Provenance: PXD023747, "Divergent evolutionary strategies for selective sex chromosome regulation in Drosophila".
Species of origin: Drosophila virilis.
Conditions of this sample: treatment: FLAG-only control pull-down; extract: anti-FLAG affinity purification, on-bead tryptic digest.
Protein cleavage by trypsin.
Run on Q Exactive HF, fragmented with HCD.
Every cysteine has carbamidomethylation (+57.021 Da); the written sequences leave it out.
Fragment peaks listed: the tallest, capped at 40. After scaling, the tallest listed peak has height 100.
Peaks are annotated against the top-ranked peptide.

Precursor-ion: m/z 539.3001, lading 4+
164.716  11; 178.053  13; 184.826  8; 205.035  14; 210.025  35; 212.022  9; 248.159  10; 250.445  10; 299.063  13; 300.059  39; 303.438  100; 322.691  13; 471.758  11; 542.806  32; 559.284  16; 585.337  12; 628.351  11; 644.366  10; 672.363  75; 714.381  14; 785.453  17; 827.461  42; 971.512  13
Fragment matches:
y2	248.159
y10 2+	542.806
b5	559.284
y5	585.337
b6	672.363
y6	714.381
b7	785.453
y7	827.461
b9	971.512
Candidate: VSRDTLLEGVSGILEHSLTK
Probability: 90%
Formula: C93H160N26O32
Theoretical neutral mass: 2153.1692 Da
Explained intensity: 44%
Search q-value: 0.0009
Organism: Drosophila virilis